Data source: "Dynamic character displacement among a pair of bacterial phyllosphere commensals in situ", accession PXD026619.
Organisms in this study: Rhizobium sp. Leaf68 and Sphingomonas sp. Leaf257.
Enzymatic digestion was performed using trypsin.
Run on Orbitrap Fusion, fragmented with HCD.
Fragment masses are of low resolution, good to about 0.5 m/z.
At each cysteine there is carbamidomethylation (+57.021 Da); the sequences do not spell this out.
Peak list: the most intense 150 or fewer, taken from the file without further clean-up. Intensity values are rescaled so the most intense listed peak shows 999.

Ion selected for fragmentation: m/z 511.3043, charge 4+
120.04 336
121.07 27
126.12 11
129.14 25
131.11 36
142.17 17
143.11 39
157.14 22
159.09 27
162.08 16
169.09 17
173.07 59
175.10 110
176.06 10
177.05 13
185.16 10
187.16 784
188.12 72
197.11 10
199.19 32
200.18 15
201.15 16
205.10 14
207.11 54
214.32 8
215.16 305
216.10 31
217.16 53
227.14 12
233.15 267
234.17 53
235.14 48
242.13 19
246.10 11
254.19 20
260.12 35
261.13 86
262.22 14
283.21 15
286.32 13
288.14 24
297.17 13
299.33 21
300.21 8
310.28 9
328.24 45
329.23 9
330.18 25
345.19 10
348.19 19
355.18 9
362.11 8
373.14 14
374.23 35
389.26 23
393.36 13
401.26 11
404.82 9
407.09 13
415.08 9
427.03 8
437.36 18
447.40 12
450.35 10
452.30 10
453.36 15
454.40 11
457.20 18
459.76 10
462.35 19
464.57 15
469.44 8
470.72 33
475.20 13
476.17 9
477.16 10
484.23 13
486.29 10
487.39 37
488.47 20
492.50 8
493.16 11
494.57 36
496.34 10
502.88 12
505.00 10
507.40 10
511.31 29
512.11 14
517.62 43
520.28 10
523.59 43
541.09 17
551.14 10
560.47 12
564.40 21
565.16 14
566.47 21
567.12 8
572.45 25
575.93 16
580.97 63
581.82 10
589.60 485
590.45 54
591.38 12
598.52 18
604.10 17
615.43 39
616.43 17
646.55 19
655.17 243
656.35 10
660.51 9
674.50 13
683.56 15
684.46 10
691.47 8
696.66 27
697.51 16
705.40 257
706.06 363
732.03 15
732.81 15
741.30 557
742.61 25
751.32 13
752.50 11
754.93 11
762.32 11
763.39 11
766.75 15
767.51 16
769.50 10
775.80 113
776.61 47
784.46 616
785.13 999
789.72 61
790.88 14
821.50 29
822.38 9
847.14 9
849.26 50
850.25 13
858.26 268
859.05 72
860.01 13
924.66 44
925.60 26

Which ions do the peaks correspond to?
120.04 -> imm(F) | 157.14 -> y1-H2O | 175.10 -> y1 | 187.16 -> a2 | 215.16 -> b2 | 328.24 -> b3 | 374.23 -> y3 | 487.39 -> y4 | 589.60 -> y10^2 | 655.17 -> y11^2 | 705.40 -> y12^2 or b13-H2O^2 | 741.30 -> y13^2 | 775.80 -> y14-H2O^2 or y14-NH3^2 | 784.46 -> y14^2 | 858.26 -> y15^2 | 924.66 -> y8 | 925.60 -> y8 isotope

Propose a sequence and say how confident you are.
- TLLFSATMPRPIVQLAKR, 0.99

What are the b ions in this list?
b2 and b3.

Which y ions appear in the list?
y1, y3, y4, y8, y10, y11, y13, y14 and y15.

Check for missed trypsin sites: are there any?
1, located after K17.

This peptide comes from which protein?
DEAD/DEAH box helicase (SB4_13050, A0A147IQW3, Sphingomonas sanguinis), residues 181 to 198 (shared; other genes: 3).